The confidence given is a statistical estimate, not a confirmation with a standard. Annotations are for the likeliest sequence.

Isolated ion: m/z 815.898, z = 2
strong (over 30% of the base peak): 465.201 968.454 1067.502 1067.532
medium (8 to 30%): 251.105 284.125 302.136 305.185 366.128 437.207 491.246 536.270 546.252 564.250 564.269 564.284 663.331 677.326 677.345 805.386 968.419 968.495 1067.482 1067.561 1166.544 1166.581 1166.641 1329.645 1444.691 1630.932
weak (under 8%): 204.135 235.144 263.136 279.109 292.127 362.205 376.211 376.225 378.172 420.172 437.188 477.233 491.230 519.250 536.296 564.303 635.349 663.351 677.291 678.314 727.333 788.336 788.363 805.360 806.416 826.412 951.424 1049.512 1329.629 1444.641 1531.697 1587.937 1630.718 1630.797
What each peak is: y2+ +GK (204.135); y3+ +T (305.185); y4+ +A (376.225); y5+ +D (491.246); y6+ +W (677.326); y7+ +Q (805.386); y8+ +Y (968.454); y9+ +V (1067.502); y10+ +V (1166.581); y11+ +Y (1329.645); y12+ +D (1444.691); y13+ +S (1531.697); b3+ +VSD (302.136); b4+ +Y (465.201); b5+ +V (564.269); b6+ +V (663.331); b7+ +Y (826.412); y7-NH3+ (788.363); y8-NH3+ (951.424); y9-H2O+ (1049.512); b3-H2O+ (284.125); b5-H2O+ (546.252); a4+ (437.207); a5+ (536.270); internal-SDY (366.128); internal-DYVV (477.233)
ID: VSDYVVYQWDATGK
How sure: high
Modified residues: none
Stretches of unproven order: G13-K14

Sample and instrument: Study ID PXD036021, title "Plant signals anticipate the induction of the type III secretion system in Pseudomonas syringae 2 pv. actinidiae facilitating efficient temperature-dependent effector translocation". The sample derives from Pseudomonas syringae. Secretome of Pseudomonas syringae pv. actinidiae biovar 3 was compared after 24 h in hrp-inducing minimal medium with or without kiwifruit or tomato leaf extract. The study asks how plant signals and temperature affect type III secretion and protein secretion. Culture supernatants concentrated (3 kDa), acetone precipitated, solubilized in urea/thiourea/CHAPS, trypsin digested; micro-LC C18, TripleTOF 5600+, DDA and DIA (SWATH) label-free. Digestion was done with trypsin. The mass spectrometer used for acquisition was TripleTOF 5600.